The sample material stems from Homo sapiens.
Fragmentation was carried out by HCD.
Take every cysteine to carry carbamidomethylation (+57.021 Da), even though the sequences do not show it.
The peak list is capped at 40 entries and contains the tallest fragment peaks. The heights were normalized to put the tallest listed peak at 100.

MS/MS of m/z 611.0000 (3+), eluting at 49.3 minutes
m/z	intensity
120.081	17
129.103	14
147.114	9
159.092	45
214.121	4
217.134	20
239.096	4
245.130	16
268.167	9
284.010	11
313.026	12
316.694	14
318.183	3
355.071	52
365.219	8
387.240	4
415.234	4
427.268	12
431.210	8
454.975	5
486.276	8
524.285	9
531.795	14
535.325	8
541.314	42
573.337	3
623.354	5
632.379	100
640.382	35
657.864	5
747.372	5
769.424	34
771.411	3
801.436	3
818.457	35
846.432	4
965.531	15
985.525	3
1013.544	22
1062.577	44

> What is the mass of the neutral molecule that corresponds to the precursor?
Applying (m/z − 1.00728) × 3 yields 1829.978 Da.

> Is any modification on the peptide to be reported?
Negative.

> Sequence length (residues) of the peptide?
Length: 17 residues.

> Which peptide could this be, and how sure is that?
KAAGVNVEPFWPGLFAK (confidence 90%)

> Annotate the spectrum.
- 147.114: y1
- 365.219: y3
- 535.325: y5
- 268.167: y5++
- 632.379: y6
- 316.694: y6++
- 818.457: y7
- 965.531: y8
- 1062.577: y9
- 531.795: y9++
- 427.268: b5
- 541.314: b6
- 640.382: b7
- 769.424: b8
- 1013.544: b10
- 129.103: y1-H2O
- 801.436: y7-NH3
- 524.285: b6-NH3
- 623.354: b7-NH3
- 214.121: VN internal
- 217.134: PF-CO internal
- 245.130: PF internal
- 318.183: GLF internal
- 415.234: PGLF internal
- 431.210: PFW internal
- 486.276: PGLFA internal
- 120.081: immonium F
- 159.092: immonium W